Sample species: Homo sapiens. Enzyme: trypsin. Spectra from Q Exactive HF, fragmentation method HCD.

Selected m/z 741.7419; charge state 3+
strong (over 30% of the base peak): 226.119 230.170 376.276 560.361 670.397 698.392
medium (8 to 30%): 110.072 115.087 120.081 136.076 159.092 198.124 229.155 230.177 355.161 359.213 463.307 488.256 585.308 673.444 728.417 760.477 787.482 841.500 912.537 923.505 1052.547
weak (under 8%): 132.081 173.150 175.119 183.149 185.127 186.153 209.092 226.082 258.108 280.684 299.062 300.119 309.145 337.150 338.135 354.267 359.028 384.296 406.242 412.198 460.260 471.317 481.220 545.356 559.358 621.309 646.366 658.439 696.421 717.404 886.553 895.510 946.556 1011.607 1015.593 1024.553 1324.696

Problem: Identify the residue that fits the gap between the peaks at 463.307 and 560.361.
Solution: Delta = 97.054; match: proline (P) (residue mass 97.053).

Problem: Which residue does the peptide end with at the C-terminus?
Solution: Lysine (K)

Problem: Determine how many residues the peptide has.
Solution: 15 residues.

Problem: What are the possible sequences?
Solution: [TMT6plex]-EEPIPQEPQWSLPSK[TMT6plex]
Probability: 99%

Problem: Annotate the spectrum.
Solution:
y3: 560.361
b4: 698.392
internal-PQ: 226.119
whole tag: 230.170
a4: 670.397
y1: 376.276
b3: 585.308
b2: 488.256
internal-PQE: 355.161
Imm-W: 159.092
b7: 1052.547
b1: 359.213
y2: 463.307
y5: 760.477
y4: 673.444
b6: 923.505
internal-PQ-CO: 198.124
a2: 460.260
internal-PQE-H2O: 337.150
y6: 946.556
internal-PQW: 412.198
a7: 1024.553
a6: 895.510
y3++: 280.684
internal-QE: 258.108

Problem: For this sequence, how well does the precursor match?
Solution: Computed m/z 741.7402, giving +2.2 ppm error.